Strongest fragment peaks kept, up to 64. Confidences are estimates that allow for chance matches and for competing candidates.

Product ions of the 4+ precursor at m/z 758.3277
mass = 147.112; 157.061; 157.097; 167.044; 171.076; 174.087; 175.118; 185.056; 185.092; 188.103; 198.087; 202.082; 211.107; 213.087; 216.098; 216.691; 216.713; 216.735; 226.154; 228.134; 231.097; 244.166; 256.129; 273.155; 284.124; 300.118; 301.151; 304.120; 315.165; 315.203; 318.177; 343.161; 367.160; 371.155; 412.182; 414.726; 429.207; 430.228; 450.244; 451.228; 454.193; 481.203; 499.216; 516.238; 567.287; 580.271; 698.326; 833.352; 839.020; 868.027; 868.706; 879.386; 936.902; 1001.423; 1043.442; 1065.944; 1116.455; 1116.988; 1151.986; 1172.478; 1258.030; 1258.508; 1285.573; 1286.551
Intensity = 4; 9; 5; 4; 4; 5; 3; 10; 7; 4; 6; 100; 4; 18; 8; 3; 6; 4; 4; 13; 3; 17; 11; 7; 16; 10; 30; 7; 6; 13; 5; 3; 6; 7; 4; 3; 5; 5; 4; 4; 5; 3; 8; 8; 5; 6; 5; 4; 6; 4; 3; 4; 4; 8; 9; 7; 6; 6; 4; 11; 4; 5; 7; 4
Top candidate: SNVQSPDATEEDFTSHIESEEMHDAPK
Reliability: 0.99
Formula: C125H188N34O52S
Explained intensity: 78%
Measured neutral mass: 3029.282 Da
Order not fixed by the main ion series: S1-N2, P6-D7, F13-H16, S19-E21
Explained peaks: [(147.11, "y1 +K"), (244.17, "y2 +P"), (315.20, "y3 +A"), (430.23, "y4 +D"), (567.29, "y5 +H"), (698.33, "y6 +M"), (1043.44, "y9 +SEE"), (1172.48, "y10 +E"), (1285.57, "y11 +I"), (879.39, "y15++"), (936.90, "y16++ +D"), (1001.42, "y17++ +E"), (1065.94, "y18++ +E"), (1116.46, "y19++ +T"), (1151.99, "y20++ +A"), (1258.03, "y22++ +PD"), (839.02, "y22+++"), (868.03, "y23+++ +S"), (202.08, "b2 +SN"), (301.15, "b3 +V"), (429.21, "b4 +Q"), (516.24, "b5 +S"), (226.15, "y2-H2O"), (185.06, "b2-NH3"), (284.12, "b3-NH3"), (412.18, "b4-NH3"), (499.22, "b5-NH3"), (174.09, "a2"), (273.16, "a3"), (157.10, "int(SP-CO)"), (185.09, "int(SP)"), (188.10, "int(QS-CO)"), (198.09, "int(QS-H2O)"), (213.09, "int(PD)"), (216.10, "int(QS)"), (228.13, "int(VQ)"), (231.10, "int(TE)"), (300.12, "int(SPD)"), (315.17, "int(VQS)"), (371.16, "int(SPDA)")]

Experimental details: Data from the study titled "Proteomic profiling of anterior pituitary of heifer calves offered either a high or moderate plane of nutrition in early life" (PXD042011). This one is from Bos taurus. Sample details: material: anterior pituitary; time: 21 weeks of age. Protein cleavage by trypsin. Precursors were fragmented using HCD; instrument: Q Exactive HF.